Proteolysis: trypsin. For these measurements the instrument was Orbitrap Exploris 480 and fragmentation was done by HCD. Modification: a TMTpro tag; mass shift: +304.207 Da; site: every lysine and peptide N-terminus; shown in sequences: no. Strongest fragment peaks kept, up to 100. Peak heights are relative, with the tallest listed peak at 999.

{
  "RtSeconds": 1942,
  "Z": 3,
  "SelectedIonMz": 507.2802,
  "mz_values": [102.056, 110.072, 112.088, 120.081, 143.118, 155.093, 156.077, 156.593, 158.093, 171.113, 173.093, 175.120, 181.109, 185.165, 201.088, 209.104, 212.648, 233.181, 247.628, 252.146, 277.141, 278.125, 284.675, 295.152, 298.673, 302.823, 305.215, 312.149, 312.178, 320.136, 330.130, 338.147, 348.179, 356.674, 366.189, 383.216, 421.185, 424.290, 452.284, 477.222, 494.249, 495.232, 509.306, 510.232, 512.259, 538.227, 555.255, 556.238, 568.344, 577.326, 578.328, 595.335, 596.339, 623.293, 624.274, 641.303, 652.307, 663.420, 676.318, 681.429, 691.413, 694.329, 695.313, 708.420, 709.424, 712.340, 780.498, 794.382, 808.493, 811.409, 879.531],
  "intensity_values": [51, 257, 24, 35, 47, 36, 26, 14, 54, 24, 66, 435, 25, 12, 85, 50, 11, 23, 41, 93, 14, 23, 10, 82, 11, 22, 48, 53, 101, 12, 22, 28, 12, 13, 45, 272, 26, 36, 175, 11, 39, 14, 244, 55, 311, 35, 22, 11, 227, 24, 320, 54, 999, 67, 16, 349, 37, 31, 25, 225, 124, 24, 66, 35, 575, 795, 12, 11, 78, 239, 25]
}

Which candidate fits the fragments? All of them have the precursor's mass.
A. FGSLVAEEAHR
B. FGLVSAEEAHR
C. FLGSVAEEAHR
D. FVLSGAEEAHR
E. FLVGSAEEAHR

The peptide is FGSLVAEEAHR (A).

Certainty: 99%
Assigned peaks: 175.120 (y(1)) | 312.178 (y(2)) | 156.593 (y(2)++) | 383.216 (y(3)) | 512.259 (y(4)) | 641.303 (y(5)) | 712.340 (y(6)) | 356.674 (y(6)++) | 811.409 (y(7)) | 452.284 (b(1)) | 509.306 (b(2)) | 596.339 (b(3)) | 709.424 (b(4)) | 808.493 (b(5)) | 879.531 (b(6)) | 158.093 (y(1)-NH3) | 295.152 (y(2)-NH3) | 366.189 (y(3)-NH3) | 494.249 (y(4)-H2O) | 495.232 (y(4)-NH3) | 247.628 (y(4)-H2O++) | 623.293 (y(5)-H2O) | 624.274 (y(5)-NH3) | 312.149 (y(5)-H2O++) | 694.329 (y(6)-H2O) | 695.313 (y(6)-NH3) | 794.382 (y(7)-NH3) | 578.328 (b(3)-H2O) | 691.413 (b(4)-H2O) | 424.290 (a(1)) | 568.344 (a(3)) | 681.429 (a(4)) | 780.498 (a(5)) | 143.118 (int. VA-CO) | 171.113 (int. VA) | 173.093 (int. AE-CO) | 181.109 (int. AH-CO) | 201.088 (int. AE) | 209.104 (int. AH) | 320.136 (int. EAH-H2O) | 330.130 (int. AEE) | 338.147 (int. EAH) | 102.056 (immonium E) | 110.072 (immonium H) | 112.088 (immonium R-NH3) | 120.081 (immonium F) | 305.215 (tag ion)